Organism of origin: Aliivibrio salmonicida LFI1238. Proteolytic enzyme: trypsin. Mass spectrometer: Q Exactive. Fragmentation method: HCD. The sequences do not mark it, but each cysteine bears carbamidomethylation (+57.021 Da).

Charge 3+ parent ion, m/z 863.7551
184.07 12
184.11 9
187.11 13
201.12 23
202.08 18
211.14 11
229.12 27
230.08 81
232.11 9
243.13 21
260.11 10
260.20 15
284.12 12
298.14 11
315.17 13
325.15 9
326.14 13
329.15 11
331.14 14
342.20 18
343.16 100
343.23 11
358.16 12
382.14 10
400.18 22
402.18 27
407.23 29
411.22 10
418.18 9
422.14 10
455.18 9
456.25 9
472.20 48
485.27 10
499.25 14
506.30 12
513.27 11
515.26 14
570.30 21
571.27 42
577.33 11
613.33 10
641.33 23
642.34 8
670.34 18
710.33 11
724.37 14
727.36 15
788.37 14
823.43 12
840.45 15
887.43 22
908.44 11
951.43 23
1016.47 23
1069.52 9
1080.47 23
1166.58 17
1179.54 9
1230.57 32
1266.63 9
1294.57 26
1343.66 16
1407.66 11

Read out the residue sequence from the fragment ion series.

The precursor has m/z 863.7551 and charge 3+, which gives a neutral mass of 2588.243 Da.

y ions: C-terminus first, starting mass water plus a proton (19.018):
y2 260.20: +241.18 = a gap that fits K + L/I (order open)
y3 407.23: +147.03 = M(+15.99)
y4 570.30: +163.07 = Y
y5 641.33: +71.03 = A
y6 788.37: +147.04 = M(+15.99)
y7 951.43: +163.06 = Y
y8 1080.47: +129.04 = E
y9 1179.54: +99.07 = V
y10 1294.57: +115.03 = D
y11 1407.66: +113.09 = L/I
MH+ minus the last y ion: 1181.59 = an open gap

Stepping through the b ions from the N-terminus, beginning from a proton (1.007):
b2 230.08: +229.07 = a gap that fits D + N (order open)
b3 343.16: +113.08 = L/I
b4 472.20: +129.04 = E
b5 571.27: +99.07 = V
b6 670.34: +99.07 = V
b7 727.36: +57.02 = G
b8 840.45: +113.09 = L/I
b10 1069.52: +229.07 = a gap that fits D + N (order open)

Given the precursor mass, the b ion at 1069.52 and the y ion at 1407.66 break bonds that are 113.08 apart: L/I

So far the sequence reads (229.07 Da)LEVVGL(229.07 Da)LLDVEYM(ox)AYM(ox)(241.18 Da), with masses in place of the unread parts. I and L are not distinguished.

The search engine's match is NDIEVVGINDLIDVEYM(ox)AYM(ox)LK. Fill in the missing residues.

Gap 229.07 -> ND (229.070)
Gap 229.07 -> ND (229.070)
Gap 241.18 -> LK (241.179)
Whole peptide: calculated 2588.239 Da, measured 2588.243.

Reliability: very strong
Labelled peaks:
201.12 → int(DI-CO)
202.08 → a2
229.12 → int(DI)
230.08 → b2
243.13 → int(IE)
260.20 → y2
315.17 → a3
325.15 → b3-H2O
326.14 → b3-NH3
342.20 → int(IEV)
343.16 → b3
343.23 → y3-CH4SO
358.16 → int(DIE)
382.14 → int(YM(ox)A)
400.18 → int(GIND)
407.23 → y3
455.18 → b4-NH3
456.25 → int(INDL)
472.20 → b4
506.30 → y4-CH4SO
570.30 → y4
571.27 → b5
577.33 → y5-CH4SO
641.33 → y5
642.34 → a6
670.34 → b6
710.33 → b7-NH3
724.37 → y6-CH4SO
727.36 → b7
788.37 → y6
840.45 → b8
887.43 → y7-CH4SO
951.43 → y7
1016.47 → y8-CH4SO
1069.52 → b10
1080.47 → y8
1179.54 → y9
1230.57 → y10-CH4SO
1294.57 → y10
1343.66 → y11-CH4SO
1407.66 → y11